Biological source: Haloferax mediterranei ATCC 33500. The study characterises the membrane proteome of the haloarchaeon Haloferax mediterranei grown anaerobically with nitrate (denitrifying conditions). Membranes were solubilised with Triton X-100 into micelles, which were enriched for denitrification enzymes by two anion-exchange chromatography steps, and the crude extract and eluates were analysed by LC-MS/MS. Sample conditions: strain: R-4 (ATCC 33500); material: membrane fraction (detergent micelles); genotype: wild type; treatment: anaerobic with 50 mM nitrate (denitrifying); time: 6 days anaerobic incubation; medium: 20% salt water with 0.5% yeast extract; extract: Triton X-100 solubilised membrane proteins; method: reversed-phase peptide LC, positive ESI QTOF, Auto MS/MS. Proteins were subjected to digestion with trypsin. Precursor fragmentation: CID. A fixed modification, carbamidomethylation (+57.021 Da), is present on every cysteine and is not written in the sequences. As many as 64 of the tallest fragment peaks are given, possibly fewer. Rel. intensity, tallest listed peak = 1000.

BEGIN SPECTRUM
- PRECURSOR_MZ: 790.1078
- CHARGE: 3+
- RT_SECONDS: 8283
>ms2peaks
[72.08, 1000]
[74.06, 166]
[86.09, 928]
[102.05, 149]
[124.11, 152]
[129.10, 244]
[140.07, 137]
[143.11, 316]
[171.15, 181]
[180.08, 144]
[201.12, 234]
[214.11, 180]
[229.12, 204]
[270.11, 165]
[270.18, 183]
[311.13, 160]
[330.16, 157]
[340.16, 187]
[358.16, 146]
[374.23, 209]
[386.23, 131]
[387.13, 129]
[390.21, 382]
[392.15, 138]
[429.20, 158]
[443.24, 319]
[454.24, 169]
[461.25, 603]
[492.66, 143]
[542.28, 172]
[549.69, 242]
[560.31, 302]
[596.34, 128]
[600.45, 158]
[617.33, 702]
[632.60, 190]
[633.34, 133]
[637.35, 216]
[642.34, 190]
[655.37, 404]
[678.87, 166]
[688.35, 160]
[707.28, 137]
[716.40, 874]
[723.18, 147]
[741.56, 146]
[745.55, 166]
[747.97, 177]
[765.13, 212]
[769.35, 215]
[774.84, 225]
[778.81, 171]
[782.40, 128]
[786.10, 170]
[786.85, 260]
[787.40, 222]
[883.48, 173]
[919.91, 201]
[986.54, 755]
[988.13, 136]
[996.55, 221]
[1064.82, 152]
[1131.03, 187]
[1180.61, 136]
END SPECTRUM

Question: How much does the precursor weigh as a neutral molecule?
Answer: Result 2367.302 Da; calc: (m/z − 1.00728) × 3.

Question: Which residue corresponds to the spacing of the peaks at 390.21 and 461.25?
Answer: The spacing comes out at 71.04. That corresponds to alanine (A), residue mass 71.04.

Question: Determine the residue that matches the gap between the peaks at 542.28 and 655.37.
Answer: The interval measures 113.09 and matches leucine or isoleucine (L/I), residue mass 113.08.

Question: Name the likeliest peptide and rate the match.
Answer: ELDLAIDLLDTAVGNVVGVAQSR (confidence 90%)

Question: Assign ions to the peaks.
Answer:
72.08 imm V
74.06 imm T
86.09 imm L/I
102.05 a1
229.12 internal LD
330.16 a3
358.16 b3
390.21 y3
443.24 y4-H2O
461.25 y4
542.28 b5
560.31 y5
617.33 y6
637.35 b6-H2O
655.37 b6
716.40 y7
883.48 b8
986.54 y10
996.55 b9

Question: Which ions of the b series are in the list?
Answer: b3, b5, b6, b8 and b9.